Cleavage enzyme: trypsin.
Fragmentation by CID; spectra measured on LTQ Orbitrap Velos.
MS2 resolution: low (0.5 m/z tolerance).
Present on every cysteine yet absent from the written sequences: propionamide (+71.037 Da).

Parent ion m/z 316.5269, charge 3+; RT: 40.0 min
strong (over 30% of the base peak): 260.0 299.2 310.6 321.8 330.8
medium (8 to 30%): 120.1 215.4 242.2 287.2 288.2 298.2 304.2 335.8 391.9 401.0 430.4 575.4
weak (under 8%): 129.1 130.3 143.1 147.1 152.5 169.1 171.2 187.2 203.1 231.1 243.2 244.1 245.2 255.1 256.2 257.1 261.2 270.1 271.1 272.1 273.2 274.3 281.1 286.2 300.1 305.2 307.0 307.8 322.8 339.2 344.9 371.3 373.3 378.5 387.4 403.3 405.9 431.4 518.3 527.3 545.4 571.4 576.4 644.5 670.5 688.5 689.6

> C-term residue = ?
Lysine, written K.

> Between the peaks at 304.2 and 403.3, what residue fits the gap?
Measured gap 99.1 versus residue mass 99.1: a match to valine (V).

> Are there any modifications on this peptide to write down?
No.

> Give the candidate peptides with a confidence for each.
FRVDGILK (prob. 0.99)

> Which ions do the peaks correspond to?
Imm-F	120.1
y1	147.1
y2-H2O	242.2
b4++	260.0
y5++	273.2
b2-NH3	287.2
b2	304.2
prec-H2O+++	310.6
b6-H2O++	335.8
b6++	344.9
y3	373.3
y7-H2O++	391.9
y7++	401.0
b3	403.3
y4	430.4
y4 isotope	431.4
b4	518.3
y5	545.4
b5	575.4
b5 isotope	576.4
y6	644.5
b6	688.5
b6 isotope	689.6

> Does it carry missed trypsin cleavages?
1 skipped, after R2.